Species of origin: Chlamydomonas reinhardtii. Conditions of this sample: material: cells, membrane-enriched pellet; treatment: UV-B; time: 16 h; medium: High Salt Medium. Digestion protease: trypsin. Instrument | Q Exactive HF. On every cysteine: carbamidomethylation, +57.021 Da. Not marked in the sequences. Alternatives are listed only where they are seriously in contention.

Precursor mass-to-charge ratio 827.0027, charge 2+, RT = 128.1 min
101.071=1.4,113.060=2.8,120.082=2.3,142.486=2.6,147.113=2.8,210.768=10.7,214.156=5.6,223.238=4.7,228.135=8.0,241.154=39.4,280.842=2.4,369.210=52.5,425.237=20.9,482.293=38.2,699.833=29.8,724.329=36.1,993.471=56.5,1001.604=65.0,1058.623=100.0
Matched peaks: 147.113 = y1 +K; 1001.604 = y9; 1058.623 = y10 +G; 241.154 = b2 +[Formyl]-IV; 369.210 = b3 +Q; 482.293 = b4 +I; 228.135 = int VQ; 425.237 = int PVLD; 101.071 = imm Q; 120.082 = imm F
Ranked matches:
  [Formyl]-IVQIIGPVLDIVFAK, probability 0.40
Neutral mass: 1651.991 Da